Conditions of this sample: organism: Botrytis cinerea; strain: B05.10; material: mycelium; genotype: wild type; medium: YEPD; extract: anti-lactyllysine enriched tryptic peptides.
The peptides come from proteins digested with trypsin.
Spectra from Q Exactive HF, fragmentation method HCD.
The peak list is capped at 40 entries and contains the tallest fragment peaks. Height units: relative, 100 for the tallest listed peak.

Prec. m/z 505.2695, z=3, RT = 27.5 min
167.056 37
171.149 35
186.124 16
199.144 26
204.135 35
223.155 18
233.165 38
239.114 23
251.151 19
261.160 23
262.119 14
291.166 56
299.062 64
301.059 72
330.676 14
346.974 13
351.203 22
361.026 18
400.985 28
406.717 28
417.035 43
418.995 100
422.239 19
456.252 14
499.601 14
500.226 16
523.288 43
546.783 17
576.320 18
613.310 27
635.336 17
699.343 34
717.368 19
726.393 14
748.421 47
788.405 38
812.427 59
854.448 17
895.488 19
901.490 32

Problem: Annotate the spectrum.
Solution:
204.135 → y2
351.203 → y3
422.239 → y4
523.288 → y5
330.676 → y6 2+
717.368 → y7
788.405 → y8
901.490 → y9
576.320 → y11 2+
262.119 → b3
500.226 → b5
613.310 → b6
726.393 → b7
854.448 → b9
546.783 → b11 2+
186.124 → y2-H2O

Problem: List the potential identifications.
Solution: GGFTHIIAGHTAFGK (0.99)

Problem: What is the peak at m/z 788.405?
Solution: That's y8 at m/z 788.405, in other words the last 8 residues (AGHTAFGK), charge 1+.

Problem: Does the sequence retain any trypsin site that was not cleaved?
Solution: No missed sites.

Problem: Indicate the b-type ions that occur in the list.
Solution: b3, b5, b6, b7, b9 and b11.

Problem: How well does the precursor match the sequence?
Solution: By calculation the m/z is 505.2685, which means an error of +1.9 ppm.